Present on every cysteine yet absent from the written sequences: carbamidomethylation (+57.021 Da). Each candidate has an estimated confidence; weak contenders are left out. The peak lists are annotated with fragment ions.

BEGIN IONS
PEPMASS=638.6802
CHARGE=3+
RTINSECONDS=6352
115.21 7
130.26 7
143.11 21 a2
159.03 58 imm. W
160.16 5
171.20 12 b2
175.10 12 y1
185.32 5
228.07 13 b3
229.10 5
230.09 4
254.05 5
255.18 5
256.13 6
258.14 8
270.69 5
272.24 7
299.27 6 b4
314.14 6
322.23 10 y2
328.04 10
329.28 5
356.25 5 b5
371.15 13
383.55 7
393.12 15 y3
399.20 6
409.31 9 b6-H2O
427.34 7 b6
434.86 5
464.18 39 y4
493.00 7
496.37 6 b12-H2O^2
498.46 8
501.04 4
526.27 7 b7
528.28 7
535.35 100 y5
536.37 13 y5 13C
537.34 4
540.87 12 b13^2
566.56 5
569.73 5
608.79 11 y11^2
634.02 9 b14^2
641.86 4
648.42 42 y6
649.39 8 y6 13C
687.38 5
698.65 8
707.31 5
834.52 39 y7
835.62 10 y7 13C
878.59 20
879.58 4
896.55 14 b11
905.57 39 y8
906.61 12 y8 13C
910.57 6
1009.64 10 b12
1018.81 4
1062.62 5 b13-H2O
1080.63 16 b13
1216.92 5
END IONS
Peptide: AVGAGAVGDPTIAWLAAAFR (99%)
Molecular formula: C88H136N24O24; Calculated mass: 1913.0159 Da; Residues whose order the peaks leave open: A1-V2, G8-D9, P10-T11

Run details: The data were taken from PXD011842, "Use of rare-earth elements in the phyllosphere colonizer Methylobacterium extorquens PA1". The sample analysed here came from Methylorubrum extorquens PA1. Sample conditions: strain: PA1; material: bacterial cells. Digestion: trypsin. Acquisition details: instrument Orbitrap Fusion, fragmentation HCD. The fragment scans are low resolution (about ±0.5 m/z).